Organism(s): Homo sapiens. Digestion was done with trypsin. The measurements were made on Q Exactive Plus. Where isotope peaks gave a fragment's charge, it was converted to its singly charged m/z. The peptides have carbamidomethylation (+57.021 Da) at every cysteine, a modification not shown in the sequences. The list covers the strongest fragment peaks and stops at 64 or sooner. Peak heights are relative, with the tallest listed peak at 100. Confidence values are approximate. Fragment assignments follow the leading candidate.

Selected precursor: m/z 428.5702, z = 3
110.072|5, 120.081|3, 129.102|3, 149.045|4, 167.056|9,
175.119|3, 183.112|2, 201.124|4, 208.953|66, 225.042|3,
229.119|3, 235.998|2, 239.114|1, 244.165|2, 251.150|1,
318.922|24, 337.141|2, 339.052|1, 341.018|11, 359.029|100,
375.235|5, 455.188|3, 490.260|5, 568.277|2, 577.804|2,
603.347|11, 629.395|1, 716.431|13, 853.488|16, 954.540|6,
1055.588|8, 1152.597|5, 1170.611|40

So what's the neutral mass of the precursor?
1282.689 Da. Working: subtract the proton mass 1.00728 from the m/z, then multiply by 3.

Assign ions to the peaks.
y1 at 175.119; y3 at 375.235; y4 at 490.260; y5 at 603.347; y6 at 716.431; y7 at 853.488; y8 at 954.540; y9 at 1055.588; y10 at 1170.611; b2 at 229.119; b5 at 568.277; y10-18 at 1152.597; a2 at 201.124; DTTH internal at 455.188; imm(H) at 110.072

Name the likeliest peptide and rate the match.
IDTTHLLDSLR
Est. probability: 0.99

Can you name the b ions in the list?
b2 and b5.

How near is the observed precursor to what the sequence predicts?
A theoretical m/z of 428.5700 puts the error at +0.5 ppm.